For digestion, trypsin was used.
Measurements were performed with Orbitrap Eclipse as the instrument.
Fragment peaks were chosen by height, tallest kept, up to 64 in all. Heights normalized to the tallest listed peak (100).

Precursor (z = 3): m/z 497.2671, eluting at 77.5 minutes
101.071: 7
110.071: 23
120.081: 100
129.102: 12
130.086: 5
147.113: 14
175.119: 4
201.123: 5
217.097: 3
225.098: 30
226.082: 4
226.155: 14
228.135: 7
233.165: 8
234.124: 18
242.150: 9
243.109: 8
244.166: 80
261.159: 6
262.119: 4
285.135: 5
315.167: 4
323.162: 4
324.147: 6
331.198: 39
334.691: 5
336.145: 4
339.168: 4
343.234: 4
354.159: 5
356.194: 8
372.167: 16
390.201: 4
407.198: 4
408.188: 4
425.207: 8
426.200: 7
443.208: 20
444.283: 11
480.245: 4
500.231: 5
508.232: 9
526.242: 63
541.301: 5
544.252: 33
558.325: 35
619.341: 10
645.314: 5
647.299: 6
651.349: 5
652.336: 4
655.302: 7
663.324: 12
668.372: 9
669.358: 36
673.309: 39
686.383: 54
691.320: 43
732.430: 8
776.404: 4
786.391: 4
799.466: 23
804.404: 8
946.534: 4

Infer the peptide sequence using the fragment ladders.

The precursor's neutral mass is 1488.779 Da, given m/z 497.2671 and charge 3+.

y series, C-terminal end first, starting from the mass of water plus a proton (19.018):
y1 147.113: +128.095 = K
y2 244.166: +97.053 = P
y3 331.198: +87.032 = S
y4 444.283: +113.085 = L/I
y5 558.325: +114.042 = N
y6 686.383: +128.058 = Q
y7 799.466: +113.083 = L/I
y8 946.534: +147.068 = F
Interval from the last y ion to the full peptide (MH+): 543.25 = a stretch of undetermined residues

The b-ion series, read from the N-terminus, with a start of 1.007 (one proton):
b2 225.098: +224.091 = a gap that fits H + S (order open)
b3 372.167: +147.069 = F
b4 443.208: +71.041 = A
b5 544.252: +101.044 = T
b6 691.320: +147.068 = F
b7 804.404: +113.084 = L/I

Sequence with mass gaps: [224.091 Da]FATFLQNLSPK. I and L are not distinguished.

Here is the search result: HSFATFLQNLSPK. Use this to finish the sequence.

224.091 = HS (calculated 224.091)
Total: 1488.773 Da calculated, 1488.779 Da from the precursor.

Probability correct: 99%
Ion assignments: 147.113 -> y1 | 244.166 -> y2 | 331.198 -> y3 | 444.283 -> y4 | 558.325 -> y5 | 686.383 -> y6 | 799.466 -> y7 | 946.534 -> y8 | 225.098 -> b2 | 372.167 -> b3 | 443.208 -> b4 | 544.252 -> b5 | 691.320 -> b6 | 804.404 -> b7 | 129.102 -> y1-H2O | 130.086 -> y1-NH3 | 226.155 -> y2-H2O | 541.301 -> y5-NH3 | 668.372 -> y6-H2O | 669.358 -> y6-NH3 | 334.691 -> y6-H2O^2 | 354.159 -> b3-H2O | 526.242 -> b5-H2O | 673.309 -> b6-H2O | 786.391 -> b7-H2O | 663.324 -> a6 | 776.404 -> a7 | 201.123 -> int(LS) | 228.135 -> int(NL) | 233.165 -> int(FL-CO) | 242.150 -> int(LQ) | 243.109 -> int(QN) | 261.159 -> int(FL) | 315.167 -> int(NLS) | 356.194 -> int(LQN) | 101.071 -> immonium Q | 110.071 -> immonium H | 120.081 -> immonium F